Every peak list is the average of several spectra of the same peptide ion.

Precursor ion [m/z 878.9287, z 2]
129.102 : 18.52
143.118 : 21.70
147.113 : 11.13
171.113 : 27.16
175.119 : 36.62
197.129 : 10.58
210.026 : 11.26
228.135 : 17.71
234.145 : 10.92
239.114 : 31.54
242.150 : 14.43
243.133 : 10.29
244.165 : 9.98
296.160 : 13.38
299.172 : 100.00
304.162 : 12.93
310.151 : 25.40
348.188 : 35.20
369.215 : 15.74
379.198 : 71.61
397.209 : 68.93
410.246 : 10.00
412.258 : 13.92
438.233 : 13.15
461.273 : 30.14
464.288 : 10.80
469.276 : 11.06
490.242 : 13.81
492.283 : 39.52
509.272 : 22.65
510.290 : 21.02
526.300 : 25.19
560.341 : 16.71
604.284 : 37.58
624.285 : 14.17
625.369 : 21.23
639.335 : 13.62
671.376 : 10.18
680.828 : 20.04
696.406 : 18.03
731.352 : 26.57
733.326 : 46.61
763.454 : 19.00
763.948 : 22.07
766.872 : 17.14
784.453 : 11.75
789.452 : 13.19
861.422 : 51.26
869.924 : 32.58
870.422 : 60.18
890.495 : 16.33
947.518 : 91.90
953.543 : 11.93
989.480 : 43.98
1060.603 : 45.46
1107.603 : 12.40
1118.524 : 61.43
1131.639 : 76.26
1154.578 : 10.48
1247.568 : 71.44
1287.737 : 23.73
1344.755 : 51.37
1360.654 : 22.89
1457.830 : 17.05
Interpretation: Q(pyro)LATLEEQKENWER, 99%
PTMs: cyclisation to pyroglutamate on Q1
Molecular formula: C76H117N21O27
Matched intensity: 46%
Bonds covered: 12 of 13
Protein match: Gamma-glutamylputrescine oxidoreductase (puuB, P37906)
Position in protein: 133-146
Residues the ladder does not order: Q1-L2
Identified fragments:
129.102 : 18.52 = ?
143.118 : 21.70 = ?
147.113 : 11.13 = ?
171.113 : 27.16 = ?
175.119 : 36.62 = y1
197.129 : 10.58 = a2
210.026 : 11.26 = ?
228.135 : 17.71 = ?
234.145 : 10.92 = ?
239.114 : 31.54 = ?
242.150 : 14.43 = ?
243.133 : 10.29 = int(LE)
244.165 : 9.98 = ?
296.160 : 13.38 = b3
299.172 : 100.00 = ?
304.162 : 12.93 = y2
310.151 : 25.40 = ?
348.188 : 35.20 = ?
369.215 : 15.74 = a4
379.198 : 71.61 = b4-H2O
397.209 : 68.93 = b4
410.246 : 10.00 = ?
412.258 : 13.92 = ?
438.233 : 13.15 = ?
461.273 : 30.14 = ?
464.288 : 10.80 = ?
469.276 : 11.06 = ?
490.242 : 13.81 = y3
492.283 : 39.52 = b5-H2O
509.272 : 22.65 = ?
510.290 : 21.02 = b5
526.300 : 25.19 = ?
560.341 : 16.71 = ?
604.284 : 37.58 = y4
624.285 : 14.17 = y9++
625.369 : 21.23 = ?
639.335 : 13.62 = b6
671.376 : 10.18 = ?
680.828 : 20.04 = y10++
696.406 : 18.03 = ?
731.352 : 26.57 = y11++
733.326 : 46.61 = y5
763.454 : 19.00 = ?
763.948 : 22.07 = ?
766.872 : 17.14 = y12++
784.453 : 11.75 = ?
789.452 : 13.19 = ?
861.422 : 51.26 = y6
869.924 : 32.58 = prec-H2O++
870.422 : 60.18 = prec-NH3++
890.495 : 16.33 = ?
947.518 : 91.90 = ?
953.543 : 11.93 = ?
989.480 : 43.98 = y7
1060.603 : 45.46 = ?
1107.603 : 12.40 = ?
1118.524 : 61.43 = y8
1131.639 : 76.26 = ?
1154.578 : 10.48 = ?
1247.568 : 71.44 = y9
1287.737 : 23.73 = ?
1344.755 : 51.37 = ?
1360.654 : 22.89 = y10
1457.830 : 17.05 = ?

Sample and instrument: organism=Escherichia coli. Which fragmentation method? HCD.